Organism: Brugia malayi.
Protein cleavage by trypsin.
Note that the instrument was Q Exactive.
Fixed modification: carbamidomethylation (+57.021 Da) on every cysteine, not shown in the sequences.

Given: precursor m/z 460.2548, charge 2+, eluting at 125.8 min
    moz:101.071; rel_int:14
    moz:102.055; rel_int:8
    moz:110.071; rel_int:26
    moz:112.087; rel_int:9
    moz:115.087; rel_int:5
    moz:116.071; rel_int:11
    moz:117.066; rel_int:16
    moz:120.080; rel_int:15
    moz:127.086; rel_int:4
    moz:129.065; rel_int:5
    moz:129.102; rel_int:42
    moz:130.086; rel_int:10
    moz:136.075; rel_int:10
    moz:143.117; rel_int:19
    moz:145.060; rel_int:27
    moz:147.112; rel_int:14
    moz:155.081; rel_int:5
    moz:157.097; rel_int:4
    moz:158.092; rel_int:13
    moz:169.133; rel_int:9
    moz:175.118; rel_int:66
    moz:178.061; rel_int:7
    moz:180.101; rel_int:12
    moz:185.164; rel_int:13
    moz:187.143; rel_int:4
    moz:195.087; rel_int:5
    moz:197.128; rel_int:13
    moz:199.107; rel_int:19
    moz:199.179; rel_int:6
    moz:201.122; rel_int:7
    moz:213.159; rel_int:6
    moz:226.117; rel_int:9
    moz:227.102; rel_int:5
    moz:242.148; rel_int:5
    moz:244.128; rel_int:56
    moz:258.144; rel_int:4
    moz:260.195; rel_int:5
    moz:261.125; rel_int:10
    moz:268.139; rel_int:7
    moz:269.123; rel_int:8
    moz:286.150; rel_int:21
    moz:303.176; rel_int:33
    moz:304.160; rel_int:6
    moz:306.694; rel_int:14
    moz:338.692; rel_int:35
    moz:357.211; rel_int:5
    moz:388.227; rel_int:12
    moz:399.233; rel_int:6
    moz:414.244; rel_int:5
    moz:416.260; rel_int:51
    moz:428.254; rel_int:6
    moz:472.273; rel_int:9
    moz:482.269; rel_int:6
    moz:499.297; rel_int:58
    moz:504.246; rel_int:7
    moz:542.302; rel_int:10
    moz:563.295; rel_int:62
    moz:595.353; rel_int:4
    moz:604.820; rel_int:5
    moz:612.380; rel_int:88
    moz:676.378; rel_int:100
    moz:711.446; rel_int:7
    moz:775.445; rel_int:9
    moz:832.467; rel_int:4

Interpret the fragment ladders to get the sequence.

Given a precursor m/z of 460.2548 and a charge of 2+, the neutral mass equals 918.495 Da.

y fragments, read from the C-terminus, starting with one water and one proton (19.018):
y1 175.118: +156.100 = R
y2 303.176: +128.058 = Q
y3 416.260: +113.084 = L/I
y4 563.295: +147.035 = M(+15.99)
y5 676.378: +113.083 = L/I
y6 775.445: +99.067 = V
y7 832.467: +57.022 = G
Beyond the last y ion, up to the whole peptide (MH+): 87.04 = S

b series from the N-terminal end, starting value H+ (1.007):
b2 145.060: +144.053 = perhaps G + S (order unknown)
b3 244.128: +99.068 = V
b4 357.211: +113.083 = L/I
b5 504.246: +147.035 = M(+15.99)
The last b ion falls 397.25 short of MH+ minus water, which corresponds to residues left unassigned

The matched peptide reads SGVLM(ox)IQR and has a calculated mass of 918.496 Da. These steps cannot tell L from I.

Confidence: 0.99
Identified fragments: 101.071 immonium Q; 112.087 immonium R-NH3; 117.066 a2; 129.102 internal-GV-CO; 145.060 b2; 157.097 internal-GV; 158.092 y1-NH3; 175.118 y1; 185.164 internal-VL-CO; 213.159 internal-VL; 226.117 b3-H2O; 242.148 internal-IQ; 244.128 b3; 261.125 internal-LM(ox); 286.150 y2-NH3; 303.176 y2; 306.694 y5-CH4SO++; 338.692 y5++; 357.211 b4; 388.227 y6++; 399.233 y3-NH3; 416.260 y3; 428.254 prec-CH4SO++; 499.297 y4-CH4SO; 504.246 b5; 563.295 y4; 612.380 y5-CH4SO; 676.378 y5; 711.446 y6-CH4SO; 775.445 y6; 832.467 y7